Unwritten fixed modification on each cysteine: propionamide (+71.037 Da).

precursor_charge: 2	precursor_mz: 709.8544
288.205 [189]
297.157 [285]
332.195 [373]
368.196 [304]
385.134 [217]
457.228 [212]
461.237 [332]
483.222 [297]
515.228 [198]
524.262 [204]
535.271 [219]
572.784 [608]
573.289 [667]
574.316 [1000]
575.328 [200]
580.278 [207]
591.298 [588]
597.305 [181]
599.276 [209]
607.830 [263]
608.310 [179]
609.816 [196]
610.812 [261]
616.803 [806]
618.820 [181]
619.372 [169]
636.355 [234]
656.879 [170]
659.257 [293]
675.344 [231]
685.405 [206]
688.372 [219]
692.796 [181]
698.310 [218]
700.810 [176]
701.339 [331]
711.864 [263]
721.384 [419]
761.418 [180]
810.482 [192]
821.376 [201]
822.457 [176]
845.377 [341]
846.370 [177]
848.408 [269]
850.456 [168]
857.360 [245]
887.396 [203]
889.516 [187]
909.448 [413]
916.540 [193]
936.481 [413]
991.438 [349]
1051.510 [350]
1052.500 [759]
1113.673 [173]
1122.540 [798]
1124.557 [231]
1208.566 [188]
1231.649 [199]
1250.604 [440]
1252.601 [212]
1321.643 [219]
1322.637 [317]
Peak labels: y3 at 332.195; y4 at 461.237; y5 at 574.316; y6 at 721.384; y8 at 936.481; y9 at 1051.510; y10 at 1122.540; y11 at 1250.604; y12 at 1321.643; b3 at 297.157; b4 at 368.196; b5 at 483.222; b7 at 698.310; b8 at 845.377; y11-H2O(2+) at 616.803; p-NH3(2+) at 701.339; y12 13C at 1322.637
Rank 1: PAQADSQFLENAK - secure, 99%
Modifications: none
Chemical formula: C61H95N17O22
Calculated mass: 1417.6838 Da
Precursor error: +7.4 ppm
Share of listed intensity explained: 38%
Source protein: Band 4.1-like protein 2 (EPB41L2, O43491)
Termini: one end was not made by the enzyme
Residues the ladder does not order: S6-Q7, N11-K13

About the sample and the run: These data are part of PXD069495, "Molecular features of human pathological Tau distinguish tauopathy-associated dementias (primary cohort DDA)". Sample from Homo sapiens. Enzyme: trypsin. Mass spectrometer used: timsTOF Pro.